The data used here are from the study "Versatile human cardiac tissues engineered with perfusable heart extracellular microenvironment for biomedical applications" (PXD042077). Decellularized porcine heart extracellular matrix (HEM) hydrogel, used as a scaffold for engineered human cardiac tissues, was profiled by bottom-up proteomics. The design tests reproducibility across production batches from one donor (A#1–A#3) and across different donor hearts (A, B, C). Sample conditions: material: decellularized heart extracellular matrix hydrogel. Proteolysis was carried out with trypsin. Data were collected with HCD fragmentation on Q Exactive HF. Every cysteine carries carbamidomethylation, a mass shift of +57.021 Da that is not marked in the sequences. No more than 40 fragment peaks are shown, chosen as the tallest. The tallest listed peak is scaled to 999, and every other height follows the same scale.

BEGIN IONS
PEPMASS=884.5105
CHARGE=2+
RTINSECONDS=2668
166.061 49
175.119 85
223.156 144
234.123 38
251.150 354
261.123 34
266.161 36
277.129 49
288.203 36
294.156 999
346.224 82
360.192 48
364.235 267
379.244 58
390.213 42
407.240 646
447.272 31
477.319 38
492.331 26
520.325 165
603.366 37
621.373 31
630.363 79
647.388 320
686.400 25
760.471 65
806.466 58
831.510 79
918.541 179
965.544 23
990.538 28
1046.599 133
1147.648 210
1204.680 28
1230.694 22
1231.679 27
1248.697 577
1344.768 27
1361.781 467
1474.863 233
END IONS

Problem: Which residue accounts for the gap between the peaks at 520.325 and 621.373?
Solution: It works out to 101.048, which fits threonine (T) (residue mass 101.048).

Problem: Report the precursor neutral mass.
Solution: Multiplying (m/z − 1.00728) by 2 gives a neutral mass of 1767.006 Da.

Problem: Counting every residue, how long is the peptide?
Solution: 15 residues long.

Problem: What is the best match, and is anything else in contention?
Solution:
  [+43.0058]-IHLITTQSAIPYVLR (fairly confident, 90%)

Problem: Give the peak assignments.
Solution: 175.119 = y1, 223.156 = int. HL-CO, 251.150 = int. HL, 261.123 = int. PY, 266.161 = a2, 288.203 = y2, 294.156 = b2, 360.192 = int. PYV, 364.235 = int. HLI, 379.244 = a3, 407.240 = b3, 492.331 = a4, 520.325 = b4, 603.366 = b5-H2O, 621.373 = b5, 630.363 = y5-NH3, 647.388 = y5, 760.471 = y6, 806.466 = y14 2+, 831.510 = y7, 918.541 = y8, 990.538 = b9-H2O, 1046.599 = y9, 1147.648 = y10, 1230.694 = y11-H2O, 1231.679 = y11-NH3, 1248.697 = y11, 1361.781 = y12, 1474.863 = y13

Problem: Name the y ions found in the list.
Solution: y1, y2, y5, y6, y7, y8, y9, y10, y11, y12, y13 and y14.